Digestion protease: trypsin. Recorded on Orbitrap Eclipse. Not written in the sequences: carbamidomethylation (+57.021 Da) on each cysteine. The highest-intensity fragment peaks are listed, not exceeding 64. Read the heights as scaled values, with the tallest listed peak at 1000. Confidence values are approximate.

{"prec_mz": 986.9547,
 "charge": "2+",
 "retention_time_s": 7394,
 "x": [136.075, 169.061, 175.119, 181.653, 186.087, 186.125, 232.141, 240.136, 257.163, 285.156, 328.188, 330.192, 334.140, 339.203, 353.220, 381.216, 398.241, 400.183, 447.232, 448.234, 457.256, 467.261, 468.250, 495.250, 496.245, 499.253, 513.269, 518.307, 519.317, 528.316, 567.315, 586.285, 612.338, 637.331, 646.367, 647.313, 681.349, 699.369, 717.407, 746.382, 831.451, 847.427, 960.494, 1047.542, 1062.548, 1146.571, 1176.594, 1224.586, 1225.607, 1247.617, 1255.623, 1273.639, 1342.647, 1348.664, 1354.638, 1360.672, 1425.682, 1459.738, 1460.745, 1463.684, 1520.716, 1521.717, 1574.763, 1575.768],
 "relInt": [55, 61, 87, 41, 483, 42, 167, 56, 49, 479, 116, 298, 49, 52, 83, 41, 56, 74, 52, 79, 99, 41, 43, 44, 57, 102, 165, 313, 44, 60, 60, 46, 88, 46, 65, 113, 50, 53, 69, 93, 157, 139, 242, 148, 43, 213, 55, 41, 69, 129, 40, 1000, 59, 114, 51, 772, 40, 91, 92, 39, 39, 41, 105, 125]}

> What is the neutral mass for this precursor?
It comes to 1971.895 Da, via (m/z − 1.00728) × 2.

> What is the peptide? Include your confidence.
YSTTGDTTWENAQPVFR
Posterior probability: 0.99

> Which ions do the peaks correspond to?
175.119 y1 | 518.307 y4 | 646.367 y5 | 717.407 y6 | 831.451 y7 | 960.494 y8 | 1146.571 y9 | 1247.617 y10 | 1348.664 y11 | 1463.684 y12 | 1520.716 y13 | 334.140 b3-H2O | 136.075 immonium Y | 1521.717 y13 isotope
Apparently also in the isolation window: ANVIDVSPESLTVEATGNR, charge 2, m/z 986.50; its peaks: 186.087 b2 | 285.156 b3 | 398.241 b4 | 447.232 y4 | 513.269 b5 | 612.338 b6 | 647.313 y6 | 699.369 b7 | 746.382 y7 | 847.427 y8 | 1047.542 y10 | 1176.594 y11 | 1273.639 y12 | 1360.672 y13 | 1459.738 y14 | 1574.763 y15